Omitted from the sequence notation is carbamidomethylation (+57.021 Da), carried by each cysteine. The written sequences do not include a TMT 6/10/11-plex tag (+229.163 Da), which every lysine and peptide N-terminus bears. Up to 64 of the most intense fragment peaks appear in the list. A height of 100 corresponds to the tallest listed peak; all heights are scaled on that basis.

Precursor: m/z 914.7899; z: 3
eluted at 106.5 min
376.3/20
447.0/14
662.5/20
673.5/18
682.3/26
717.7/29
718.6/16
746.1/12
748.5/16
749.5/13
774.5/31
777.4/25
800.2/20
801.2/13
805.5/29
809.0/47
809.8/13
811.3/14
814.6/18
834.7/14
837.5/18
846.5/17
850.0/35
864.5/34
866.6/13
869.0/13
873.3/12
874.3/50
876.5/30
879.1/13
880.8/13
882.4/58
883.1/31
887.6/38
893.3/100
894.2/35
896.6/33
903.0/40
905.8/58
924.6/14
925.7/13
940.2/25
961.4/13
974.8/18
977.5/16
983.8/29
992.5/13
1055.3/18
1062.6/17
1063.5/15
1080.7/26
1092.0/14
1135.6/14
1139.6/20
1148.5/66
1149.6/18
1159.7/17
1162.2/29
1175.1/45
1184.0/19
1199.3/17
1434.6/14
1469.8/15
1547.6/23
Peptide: SIM[+15.9949]GLEGEDEGAISMLSDNTAK (secure, 99%)
Chemical formula: C108[13C]8H194N26[15N]2O43S2
Monoisotopic mass: 2741.3505 Da
Explained intensity: 46%
Backbone bonds with an ion: 13 of 21
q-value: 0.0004
Source protein: Sec1 family domain-containing protein 1 (SCFD1, Q8WVM8)
Taxon: Homo sapiens
Precursor neutral mass: 2741.348 Da
Order taken from the database: S1-G4, L5-E6, D9-G11, S14-M15, N19-T20
Fragment matches: 376.3 is y1, 662.5 is y4, 777.4 is y5, 864.5 is y6, 977.5 is y7, 905.8 is y15^2, 1055.3 is y18^2, 876.5 is b6, 1062.6 is b8, 682.3 is b11^2, 1434.6 is b12, 717.7 is b12^2, 1547.6 is b13, 774.5 is b13^2, 940.2 is b16^2, 983.8 is b17^2, 1148.5 is b20^2, 1184.0 is b21^2, 846.5 is y6-H2O, 896.6 is y15-H2O^2, 673.5 is b11-H2O^2, 809.0 is b14-H2O^2, 874.3 is b15-H2O^2, 1139.6 is b20-H2O^2, 1175.1 is b21-H2O^2

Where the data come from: Organism: Homo sapiens. Sample conditions: fraction: 17. Proteolysis: trypsin. Acquisition details: instrument Orbitrap Fusion Lumos, fragmentation CID. Low-resolution MS/MS; allow 0.5 m/z on fragment masses.